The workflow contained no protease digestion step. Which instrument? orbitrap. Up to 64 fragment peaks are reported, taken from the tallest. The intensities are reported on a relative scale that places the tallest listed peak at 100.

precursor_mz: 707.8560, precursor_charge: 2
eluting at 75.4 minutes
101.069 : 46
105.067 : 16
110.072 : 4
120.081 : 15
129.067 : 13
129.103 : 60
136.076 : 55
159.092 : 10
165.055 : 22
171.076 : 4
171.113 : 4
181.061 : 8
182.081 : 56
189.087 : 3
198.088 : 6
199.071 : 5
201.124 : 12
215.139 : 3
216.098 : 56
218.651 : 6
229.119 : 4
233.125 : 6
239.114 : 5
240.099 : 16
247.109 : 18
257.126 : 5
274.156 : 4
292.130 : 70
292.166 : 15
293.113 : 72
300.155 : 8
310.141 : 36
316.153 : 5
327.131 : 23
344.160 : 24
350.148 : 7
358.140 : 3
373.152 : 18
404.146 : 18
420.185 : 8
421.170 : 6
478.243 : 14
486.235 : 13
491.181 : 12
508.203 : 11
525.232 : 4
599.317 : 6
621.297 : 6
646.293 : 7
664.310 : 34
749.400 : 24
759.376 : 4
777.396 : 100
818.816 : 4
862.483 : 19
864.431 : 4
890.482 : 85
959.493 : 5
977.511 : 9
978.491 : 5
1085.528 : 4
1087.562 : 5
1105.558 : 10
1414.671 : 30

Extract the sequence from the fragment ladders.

For the precursor at m/z 707.8560 in charge state 2+, the neutral mass is 1413.697 Da.

Take water plus a proton (19.018) as the start and read the y series from the C-terminus:
y1 182.081: +163.063 = Y
y2 310.141: +128.060 = Q
y4 525.232: +215.091 = a gap that fits N + T, or Q + S (order open)
From the end of the y ladder to the whole peptide (MH+): 889.47 = a gap that this step does not resolve

Reading from the N-terminal end, the b series starts at a proton (1.007):
b2 292.166: +291.159 = a gap that fits K + Y (order open)
b3 478.243: +186.077 = W
b 664.310: +186.067 = a gap that fits W, or A + D, or E + G (order open)
b 777.396: +113.086 = L/I
b 890.482: +113.086 = L/I
b 977.511: +87.029 = S
b 1105.558: +128.047 = Q
Between the last b ion and the whole peptide (MH+ - H2O): 291.14 = a gap that fits Q + Y (order open)

What the steps support is <291.159>W<186.067>LLSQQY; they leave the rest open. Leu and Ile weigh the same, so both are written L.

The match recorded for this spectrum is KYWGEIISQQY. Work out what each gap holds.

The gap of 291.159 is KY, calculated 291.158.
The gap of 186.067 is GE, calculated 186.064.
Total: 1413.693 Da calculated, 1413.697 Da from the precursor.

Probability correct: 99%
Assigned peaks:
- y1+, 182.081
- y2+, 310.141
- y4+, 525.232
- b2+, 292.166
- b3+, 478.243
- b5+, 664.310
- b6+, 777.396
- b7+, 890.482
- b8+, 977.511
- b9+, 1105.558
- y2-H2O+, 292.130
- y2-NH3+, 293.113
- y3-H2O+, 420.185
- y3-NH3+, 421.170
- y4-NH3+, 508.203
- b2-H2O+, 274.156
- b5-H2O+, 646.293
- b6-H2O+, 759.376
- b8-H2O+, 959.493
- b9-H2O+, 1087.562
- a6+, 749.400
- a7+, 862.483
- int. SQ-H2O, 198.088
- int. IS, 201.124
- int. SQ, 216.098
- int. QQ, 257.126
- int. GEI, 300.155
- int. YW, 350.148
- int. WGE, 373.152
- int. WGEI, 486.235
- Imm-Q, 101.069
- Imm-Y, 136.076
- Imm-W, 159.092